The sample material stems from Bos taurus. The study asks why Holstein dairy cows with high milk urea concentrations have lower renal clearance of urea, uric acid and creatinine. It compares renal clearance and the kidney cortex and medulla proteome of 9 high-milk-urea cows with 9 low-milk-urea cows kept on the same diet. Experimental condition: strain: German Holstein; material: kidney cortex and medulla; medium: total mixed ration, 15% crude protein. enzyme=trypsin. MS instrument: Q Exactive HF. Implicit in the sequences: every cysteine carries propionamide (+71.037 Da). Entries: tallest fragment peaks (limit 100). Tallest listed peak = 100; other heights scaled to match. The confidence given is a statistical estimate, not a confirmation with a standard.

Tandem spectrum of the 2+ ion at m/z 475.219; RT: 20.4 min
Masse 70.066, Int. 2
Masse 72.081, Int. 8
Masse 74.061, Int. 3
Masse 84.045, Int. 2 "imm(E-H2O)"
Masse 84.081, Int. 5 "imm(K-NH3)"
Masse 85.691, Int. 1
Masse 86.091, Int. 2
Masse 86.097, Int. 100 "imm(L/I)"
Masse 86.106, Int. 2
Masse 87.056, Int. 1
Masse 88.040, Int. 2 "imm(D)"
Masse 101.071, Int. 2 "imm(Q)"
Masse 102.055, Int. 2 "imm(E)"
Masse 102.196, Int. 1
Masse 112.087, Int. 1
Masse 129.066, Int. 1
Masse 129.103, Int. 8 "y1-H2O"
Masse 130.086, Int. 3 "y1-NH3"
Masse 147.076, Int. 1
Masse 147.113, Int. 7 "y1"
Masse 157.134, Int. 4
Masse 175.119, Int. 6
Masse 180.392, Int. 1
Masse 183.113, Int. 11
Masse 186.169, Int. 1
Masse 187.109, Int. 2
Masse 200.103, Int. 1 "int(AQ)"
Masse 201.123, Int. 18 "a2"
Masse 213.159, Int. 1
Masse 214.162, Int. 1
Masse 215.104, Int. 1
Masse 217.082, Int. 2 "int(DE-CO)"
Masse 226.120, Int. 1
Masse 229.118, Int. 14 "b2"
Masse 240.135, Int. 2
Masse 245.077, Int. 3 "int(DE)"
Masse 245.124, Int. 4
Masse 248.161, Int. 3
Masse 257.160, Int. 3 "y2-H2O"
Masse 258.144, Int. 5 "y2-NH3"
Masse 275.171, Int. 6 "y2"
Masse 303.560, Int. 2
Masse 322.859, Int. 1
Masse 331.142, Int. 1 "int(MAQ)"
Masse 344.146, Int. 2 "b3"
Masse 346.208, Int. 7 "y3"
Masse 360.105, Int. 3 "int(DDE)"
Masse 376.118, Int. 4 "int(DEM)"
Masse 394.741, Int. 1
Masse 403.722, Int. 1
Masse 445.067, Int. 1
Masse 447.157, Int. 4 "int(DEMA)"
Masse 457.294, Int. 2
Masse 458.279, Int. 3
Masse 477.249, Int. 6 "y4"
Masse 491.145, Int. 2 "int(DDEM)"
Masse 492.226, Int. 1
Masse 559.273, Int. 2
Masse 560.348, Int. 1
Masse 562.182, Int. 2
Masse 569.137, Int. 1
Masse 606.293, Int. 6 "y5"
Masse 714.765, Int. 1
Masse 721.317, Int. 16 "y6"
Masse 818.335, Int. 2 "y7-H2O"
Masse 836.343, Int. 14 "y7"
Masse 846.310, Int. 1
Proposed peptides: {"LDDEMAQK": "very strong, 99%"}
Chemical formula: C38H64N10O16S
Calculated monoisotopic mass: 948.4222 Da
Share of listed intensity explained: 75%
Cleavages seen: 7 of 7
From protein: Myosin-11 (MYH11, A0A3Q1LWN6)
Taxon: Bos taurus
Order not shown by the fragments: none